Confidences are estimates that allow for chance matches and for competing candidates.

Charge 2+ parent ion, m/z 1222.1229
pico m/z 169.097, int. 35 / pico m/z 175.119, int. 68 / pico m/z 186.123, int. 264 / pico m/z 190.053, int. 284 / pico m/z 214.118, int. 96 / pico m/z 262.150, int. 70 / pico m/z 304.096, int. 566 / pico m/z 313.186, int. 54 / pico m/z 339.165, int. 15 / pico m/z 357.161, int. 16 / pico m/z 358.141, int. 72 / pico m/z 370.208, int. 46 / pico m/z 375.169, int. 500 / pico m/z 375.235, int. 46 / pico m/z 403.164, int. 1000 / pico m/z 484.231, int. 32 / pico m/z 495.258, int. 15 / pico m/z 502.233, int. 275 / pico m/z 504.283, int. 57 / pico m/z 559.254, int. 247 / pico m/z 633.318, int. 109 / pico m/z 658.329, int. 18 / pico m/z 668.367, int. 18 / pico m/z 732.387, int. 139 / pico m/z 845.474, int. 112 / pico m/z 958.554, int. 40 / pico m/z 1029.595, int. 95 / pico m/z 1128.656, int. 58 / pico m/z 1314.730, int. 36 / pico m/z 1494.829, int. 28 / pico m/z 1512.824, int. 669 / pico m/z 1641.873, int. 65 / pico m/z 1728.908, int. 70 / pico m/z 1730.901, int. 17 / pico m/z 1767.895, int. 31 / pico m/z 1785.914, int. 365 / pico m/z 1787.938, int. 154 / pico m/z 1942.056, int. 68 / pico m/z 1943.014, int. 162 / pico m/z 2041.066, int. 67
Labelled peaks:
- 175.119: y(1) +R
- 262.150: y(2) +S
- 375.235: y(3) +L
- 504.283: y(4) +E
- 633.318: y(5) +E
- 732.387: y(6) +V
- 845.474: y(7) +L
- 958.554: y(8) +L
- 1029.595: y(9) +A
- 1128.656: y(10) +V
- 1314.730: y(12) +GE
- 1512.824: y(14) +PT
- 1641.873: y(15) +E
- 1728.908: y(16) +S
- 1785.914: y(17) +G
- 2041.066: y(20) +VGV
- 190.053: b(1) +[Acetyl]-M[Oxidation]
- 304.096: b(2) +N
- 403.164: b(3) +V
- 502.233: b(4) +V
- 559.254: b(5) +G
- 658.329: b(6) +V
- 1494.829: y(14)-H2O
- 1767.895: y(17)-H2O
- 339.165: b(3)-CH4SO
- 495.258: b(5)-CH4SO
- 375.169: a(3)
- 186.123: int NV-CO
- 214.118: int NV
- 313.186: int NVV
- 370.208: int NVVG
Best hit: [Acetyl]-M[Oxidation]NVVGVGSEPTGEVALLVEELSR [99%]
Mods: acetylation on the N-terminus and oxidation on M1
Calculated mass: 2442.2312 Da
Cleavages seen: 20 of 22
Stretches of unproven order: P10-T11, G12-E13

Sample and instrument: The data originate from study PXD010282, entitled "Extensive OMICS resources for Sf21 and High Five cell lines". Organisms in this study: Spodoptera frugiperda and Trichoplusia ni. Sample conditions: strain: Sf21; material: cells; extract: tryptic peptides, high pH reversed-phase prefractionated; method: MaxQuant Andromeda peak list, HCD FTMS. The enzyme used for digestion was trypsin. Note that fragments of known charge are reported as if singly charged.